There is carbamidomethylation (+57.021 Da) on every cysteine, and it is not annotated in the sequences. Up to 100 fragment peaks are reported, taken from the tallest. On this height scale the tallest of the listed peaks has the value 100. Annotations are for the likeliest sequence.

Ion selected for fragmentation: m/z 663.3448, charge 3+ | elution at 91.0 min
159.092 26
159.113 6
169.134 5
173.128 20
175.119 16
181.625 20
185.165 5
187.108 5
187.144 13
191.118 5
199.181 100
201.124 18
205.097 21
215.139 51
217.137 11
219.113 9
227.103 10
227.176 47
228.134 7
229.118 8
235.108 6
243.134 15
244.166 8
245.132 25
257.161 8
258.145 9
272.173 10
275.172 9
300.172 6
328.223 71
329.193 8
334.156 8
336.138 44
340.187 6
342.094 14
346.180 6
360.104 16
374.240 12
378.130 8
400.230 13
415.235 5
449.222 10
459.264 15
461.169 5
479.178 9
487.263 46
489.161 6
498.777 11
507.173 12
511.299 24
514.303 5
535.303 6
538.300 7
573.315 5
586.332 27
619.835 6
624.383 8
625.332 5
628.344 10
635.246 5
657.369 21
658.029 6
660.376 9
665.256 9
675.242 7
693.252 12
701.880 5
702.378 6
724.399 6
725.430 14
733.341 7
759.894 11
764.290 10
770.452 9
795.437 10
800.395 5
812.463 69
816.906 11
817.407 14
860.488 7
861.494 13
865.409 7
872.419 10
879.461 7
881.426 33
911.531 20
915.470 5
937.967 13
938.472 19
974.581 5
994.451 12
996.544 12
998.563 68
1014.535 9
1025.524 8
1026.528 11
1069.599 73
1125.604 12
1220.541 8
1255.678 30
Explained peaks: a2 (199.181), y10 (1069.599), a3 (328.223), y7 (812.463), y9 (998.563), int. TL (215.139), b2 (227.176), y15++ (881.426), y11 (1255.678), Imm-W (159.092), y4 (511.299), y8 (911.531), y16++ isotope (938.472), int. EDD (360.104), int. LE (243.134), y6 (725.430), y14++ isotope (817.407), int. EDD-H2O (342.094), y16++ (937.967), int. TL-CO (187.144), int. EDDF (507.173), y3 (374.240), y14++ (816.906), y7-NH3 (795.437), y15-H2O++ (872.419), y11++ (628.344), y2 (275.172), y2-NH3 (258.145), y5 (624.383), int. FW (334.156), y2-H2O (257.161), int. DDF (378.130), int. VQ (228.134), b6 (733.341), y12++ isotope (702.378), y10++ (535.303), y11-NH3++ (619.835), int. SV-CO (159.113), y12++ (701.880), int. SV (187.108)
Suggested sequence: LLEDDFWASVSTLHVQK [confident]
Formula: C91H138N22O28
Theoretical neutral mass: 1987.0051 Da
Precursor mass error: +3.8 ppm
Explained intensity: 57%
Neutral mass: 1987.013 Da
Residues whose order the peaks leave open: Q16-K17

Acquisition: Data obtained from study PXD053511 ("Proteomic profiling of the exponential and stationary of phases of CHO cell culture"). The sample originates from Cricetulus griseus. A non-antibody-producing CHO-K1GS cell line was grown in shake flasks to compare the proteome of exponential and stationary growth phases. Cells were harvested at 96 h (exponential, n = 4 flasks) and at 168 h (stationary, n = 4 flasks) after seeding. Recorded for this sample: strain: CHO-K1GS (non-antibody producing); material: cell pellet; medium: CD FortiCHO with 4 mM L-glutamine; treatment: cycloheximide before harvest; dose: 100 µg/ml for 5 min; time: 96 h (exponential phase). Digestion enzyme: trypsin. MS2 spectra: HCD, acquired on Orbitrap Eclipse.